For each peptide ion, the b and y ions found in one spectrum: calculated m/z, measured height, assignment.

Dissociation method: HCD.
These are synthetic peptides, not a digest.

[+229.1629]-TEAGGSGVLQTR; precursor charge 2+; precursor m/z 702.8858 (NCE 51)
[175.119,10000] "y1"
[276.167,2200] "y2"
[331.218,5200] "b1"
[404.225,1100] "y3"
[460.260,9399] "b2"
[517.309,700] "y4"
[531.298,3799] "b3"
[588.319,3601] "b4"
[645.341,3899] "b5"
[673.399,400] "y6"
[732.373,5298] "b6"
[789.394,9600] "b7"
[874.474,700] "y9"
[888.462,1500] "b8"
[945.511,1000] "y10"
[1074.554,400] "y11"

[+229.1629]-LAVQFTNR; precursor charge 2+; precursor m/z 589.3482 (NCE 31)
[175.119,6699] "y1"
[289.162,800] "y2"
[343.254,7202] "b1"
[390.210,700] "y3"
[414.291,5400] "b2"
[513.360,5801] "b3"
[537.278,1200] "y4"
[641.418,8999] "b4"
[665.337,2500] "y5"
[764.405,3000] "y6"
[788.487,4299] "b5"
[835.442,10000] "y7"
[889.534,2600] "b6"
[1003.577,3301] "b7"

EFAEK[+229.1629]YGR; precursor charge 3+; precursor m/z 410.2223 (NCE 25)
[175.119,700] "y1"
[198.106,200] "y3(2+)"
[232.140,2200] "y2"
[277.118,200] "b2"
[376.734,6602] "y4(2+)"
[395.204,3601] "y3"
[441.256,5098] "y5(2+)"
[476.774,10000] "y6(2+)"
[550.309,900] "y7(2+)"

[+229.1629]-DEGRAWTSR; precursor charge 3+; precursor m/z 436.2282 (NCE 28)
[175.119,1500] "y1"
[262.151,300] "y2"
[310.661,100] "y5(2+)"
[344.185,2200] "b4(2+)"
[345.197,3000] "b1"
[363.199,1400] "y3"
[379.703,300] "b5(2+)"
[388.712,200] "y6(2+)"
[417.222,10000] "y7(2+)"
[472.743,600] "b6(2+)"
[474.240,3899] "b2"
[481.744,5698] "y8(2+)"
[523.267,900] "b7(2+)"
[531.261,400] "b3"
[549.278,1300] "y4"
[566.783,2000] "b8(2+)"
[620.315,1500] "y5"